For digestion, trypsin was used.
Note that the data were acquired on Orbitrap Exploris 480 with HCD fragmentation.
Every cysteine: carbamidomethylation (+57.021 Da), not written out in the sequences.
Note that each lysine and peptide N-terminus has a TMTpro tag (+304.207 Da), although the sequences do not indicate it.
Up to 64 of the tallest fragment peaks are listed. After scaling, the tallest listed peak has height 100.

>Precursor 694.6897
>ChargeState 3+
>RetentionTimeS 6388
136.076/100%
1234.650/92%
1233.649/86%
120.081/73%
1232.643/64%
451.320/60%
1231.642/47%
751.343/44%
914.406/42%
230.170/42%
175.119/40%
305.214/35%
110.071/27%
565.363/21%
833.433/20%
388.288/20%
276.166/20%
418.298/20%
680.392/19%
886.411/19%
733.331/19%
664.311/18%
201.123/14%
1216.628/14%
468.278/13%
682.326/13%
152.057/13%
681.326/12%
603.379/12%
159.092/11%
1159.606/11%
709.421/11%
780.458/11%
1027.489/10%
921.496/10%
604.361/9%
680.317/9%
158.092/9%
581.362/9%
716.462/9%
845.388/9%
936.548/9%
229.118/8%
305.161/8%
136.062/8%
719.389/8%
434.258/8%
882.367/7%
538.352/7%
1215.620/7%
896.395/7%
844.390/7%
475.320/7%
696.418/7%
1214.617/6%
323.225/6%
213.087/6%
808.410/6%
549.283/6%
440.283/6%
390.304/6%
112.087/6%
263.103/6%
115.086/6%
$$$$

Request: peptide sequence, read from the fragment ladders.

With m/z 694.6897 and charge 3+, the precursor has a neutral mass of 2081.047 Da.

Starting from water plus a proton (19.018), the y series reads from the C-terminus:
y1 451.320: +432.302 = K(+304.21)
y2 565.363: +114.043 = N
y3 680.392: +115.029 = D
Last y ion to MH+: 1401.66 = a gap, left open

Beginning at a proton (1.007), read the b ions from the N-terminus:
b1 434.258: +433.251 = E with the terminal +304.21
b2 549.283: +115.025 = D
b3 664.311: +115.028 = D
b4 751.343: +87.032 = S
b5 914.406: +163.063 = Y
b6 1027.489: +113.083 = L/I

Joining the ladders at b 1027.489 and y 680.392: 375.18 = a gap, left open

What the steps support is EDDSYL[375.18]DNK; they leave the rest open. Each L may be isoleucine.

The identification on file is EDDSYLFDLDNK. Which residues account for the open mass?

FDL accounts for the 375.18 gap (calc. 375.179).
Whole peptide: calculated 2081.045 Da, measured 2081.047.

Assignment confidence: very high
Assigned peaks: 451.320 y1 +K | 565.363 y2 +N | 680.392 y3 +D | 434.258 b1 +E | 549.283 b2 +D | 664.311 b3 +D | 751.343 b4 +S | 914.406 b5 +Y | 1027.489 b6 +L | 733.331 b4-H2O | 896.395 b5-H2O | 886.411 a5 | 120.081 immonium F | 136.076 immonium Y | 305.214 cleaved tag
Probably co-isolated: YLQAVGMFR, charge 2, m/z 694.89; its peaks: 175.119 y1 | 581.362 b2 | 709.421 b3 | 780.458 b4 | 808.410 y7 | 921.496 y8 | 936.548 b6